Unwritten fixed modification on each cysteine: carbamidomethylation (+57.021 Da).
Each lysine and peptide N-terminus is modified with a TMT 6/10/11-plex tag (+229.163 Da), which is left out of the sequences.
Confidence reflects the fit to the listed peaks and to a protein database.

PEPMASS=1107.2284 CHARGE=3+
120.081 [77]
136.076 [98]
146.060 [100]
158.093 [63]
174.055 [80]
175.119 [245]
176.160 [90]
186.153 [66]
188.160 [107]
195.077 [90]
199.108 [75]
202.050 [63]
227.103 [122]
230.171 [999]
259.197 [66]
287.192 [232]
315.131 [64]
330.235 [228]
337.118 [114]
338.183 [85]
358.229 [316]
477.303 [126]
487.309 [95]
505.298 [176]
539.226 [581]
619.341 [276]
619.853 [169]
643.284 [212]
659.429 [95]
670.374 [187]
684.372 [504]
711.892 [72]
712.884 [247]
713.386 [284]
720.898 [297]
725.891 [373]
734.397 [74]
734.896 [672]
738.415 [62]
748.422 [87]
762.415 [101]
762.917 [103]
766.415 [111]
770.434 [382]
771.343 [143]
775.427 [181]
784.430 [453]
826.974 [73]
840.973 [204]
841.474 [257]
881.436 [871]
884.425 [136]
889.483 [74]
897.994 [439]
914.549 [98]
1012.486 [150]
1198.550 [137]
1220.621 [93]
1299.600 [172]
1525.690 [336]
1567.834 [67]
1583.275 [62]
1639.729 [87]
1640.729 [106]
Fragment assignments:
- 175.119: y1+ +R
- 338.183: y2+ +Y
- 643.284: y4+ +SW(+31.99)
- 771.343: y5+ +Q
- 884.425: y6+ +I
- 1012.486: y7+ +Q
- 1198.550: y9+ +GE
- 1299.600: y10+ +T
- 1525.690: y12+ +PE
- 1639.729: y13+ +N
- 287.192: b1+ +G
- 358.229: b2+ +A
- 505.298: b3+ +F
- 619.341: b4+ +N
- 766.415: b5+ +F
- 881.436: b6+ +D
- 619.853: b7++ +K
- 684.372: b8++ +E
- 734.896: b9++ +T
- 784.430: b10++ +V
- 840.973: b11++ +I
- 897.994: b12++ +N
- 158.093: y1-NH3+
- 539.226: y3-NH3+
- 725.891: b9-H2O++
- 775.427: b10-H2O++
- 889.483: b12-NH3++
- 259.197: a1+
- 330.235: a2+
- 477.303: a3+
- 738.415: a5+
- 199.108: internal PE-CO
- 227.103: internal PE
- 315.131: internal GEQ
- 487.309: internal KE
- 120.081: imm. F
- 136.076: imm. Y
- 230.171: intact tag
- 841.474: b11++ 13C
- 1640.729: y13+ 13C
ID: GAFNFDKETVINPETGEQIQSW(+31.99)YR (confidence 90%)
Modified residues: dioxidation on W22
Molecular formula: C143[13C]8H225N35[15N]2O47
Theoretical neutral mass: 3318.6563 Da
Error: +2.1 ppm
Bond coverage: 20 of 23
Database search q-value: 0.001
Protein: Dipeptidyl peptidase 3 (Dpp3, Q99KK7)
Position in protein: 467-490
Species: Mus musculus
Neutral mass: 3318.663 Da

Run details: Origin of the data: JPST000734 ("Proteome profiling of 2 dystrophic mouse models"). Taxon: Mus musculus. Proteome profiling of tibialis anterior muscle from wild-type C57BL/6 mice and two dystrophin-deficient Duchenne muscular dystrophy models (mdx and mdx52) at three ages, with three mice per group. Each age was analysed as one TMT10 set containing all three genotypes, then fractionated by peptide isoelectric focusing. Conditions of this sample: strain: C57BL/6 background; material: tibialis anterior muscle; health: mixed: healthy and Duchenne muscular dystrophy models; time: 16 weeks of age; multiplexed genotypes: wild type, mdx, mdx52 (3 mice each); fraction: IEF fraction 43. Proteolytic enzyme: trypsin. MS/MS on Q Exactive, fragmentation by HCD.